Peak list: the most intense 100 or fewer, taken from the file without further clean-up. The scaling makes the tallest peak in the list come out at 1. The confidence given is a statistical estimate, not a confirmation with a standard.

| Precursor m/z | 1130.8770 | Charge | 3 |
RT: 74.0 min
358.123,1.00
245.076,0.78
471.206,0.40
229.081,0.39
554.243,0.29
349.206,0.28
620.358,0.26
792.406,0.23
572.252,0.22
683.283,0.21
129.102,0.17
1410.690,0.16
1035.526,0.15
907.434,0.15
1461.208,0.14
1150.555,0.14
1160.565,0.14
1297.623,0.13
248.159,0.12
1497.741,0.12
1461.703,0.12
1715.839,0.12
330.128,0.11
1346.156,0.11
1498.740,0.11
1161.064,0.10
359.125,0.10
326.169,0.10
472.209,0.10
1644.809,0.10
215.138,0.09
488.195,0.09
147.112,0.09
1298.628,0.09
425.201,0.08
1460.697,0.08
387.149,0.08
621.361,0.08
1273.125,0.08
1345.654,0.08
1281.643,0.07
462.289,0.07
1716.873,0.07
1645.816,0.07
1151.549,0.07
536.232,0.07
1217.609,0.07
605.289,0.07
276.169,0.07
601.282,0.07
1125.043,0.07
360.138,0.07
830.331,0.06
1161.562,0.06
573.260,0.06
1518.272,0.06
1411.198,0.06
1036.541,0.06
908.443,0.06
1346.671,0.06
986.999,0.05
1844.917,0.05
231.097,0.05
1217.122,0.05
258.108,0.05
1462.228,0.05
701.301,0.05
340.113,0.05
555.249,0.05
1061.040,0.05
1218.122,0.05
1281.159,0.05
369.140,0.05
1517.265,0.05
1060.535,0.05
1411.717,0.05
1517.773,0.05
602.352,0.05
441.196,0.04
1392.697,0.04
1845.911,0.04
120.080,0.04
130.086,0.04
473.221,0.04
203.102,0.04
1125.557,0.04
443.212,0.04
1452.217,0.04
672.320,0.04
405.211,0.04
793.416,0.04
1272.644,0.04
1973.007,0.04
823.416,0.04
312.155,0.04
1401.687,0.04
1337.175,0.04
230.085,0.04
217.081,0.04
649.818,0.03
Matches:
1. (+43.01)-ADQLTEEQIAEFKEAFSLFDKDGDGTITTK 0.99
Modifications: carbamylation on the N-terminus
Chemical formula: C148H228N36O55
Precursor mass error: -1.7 ppm
Matched intensity: 46%
Bonds covered: 23 of 29
Precursor neutral mass: 3389.609 Da
Peak assignments: 147.112 y1, 248.159 y2, 349.206 y3, 462.289 y4, 620.358 y6, 792.406 y8, 907.434 y9, 1035.526 y10, 1150.555 y11, 1297.623 y12, 1410.690 y13, 1497.741 y14, 1644.809 y15, 1715.839 y16, 1973.007 y18, 986.999 y18²⁺, 1060.535 y19²⁺, 1125.043 y20²⁺, 1160.565 y21²⁺, 1217.122 y22²⁺, 1281.159 y23²⁺, 1345.654 y24²⁺, 1460.697 y26²⁺, 1517.265 y27²⁺, 701.301 b6, 129.102 y1-H2O, 130.086 y1-NH3, 602.352 y6-H2O, 1392.697 y13-H2O, 1272.644 y23-NH3²⁺, 360.138 TEE internal, 369.140 EEQ-H2O internal, 387.149 EEQ internal, 405.211 EFK internal, 473.221 LTEE internal, 488.195 TEEQ internal, 120.080 imm. F, 621.361 y6 M+1, 793.416 y8 M+1, 908.443 y9 M+1, 1061.040 y19²⁺ M+1, 1151.549 y11 M+1, 1161.064 y21²⁺ M+1, 1161.562 y21²⁺ M+2, 1298.628 y12 M+1, 1346.156 y24²⁺ M+1, 1461.208 y26²⁺ M+1, 1461.703 y26²⁺ M+2, 1498.740 y14 M+1, 1517.773 y27²⁺ M+1, 1518.272 y27²⁺ M+2, 1645.816 y15 M+1

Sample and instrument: Sample from Homo sapiens. Conditions of this sample: clinical group: histologically normal; time: fetal; material: heart; extract: basic reversed-phase peptide fractionation; method: basic reversed-phase fractionation, LTQ Orbitrap Elite; fraction: 03. Digestion enzyme: trypsin. These are HCD spectra.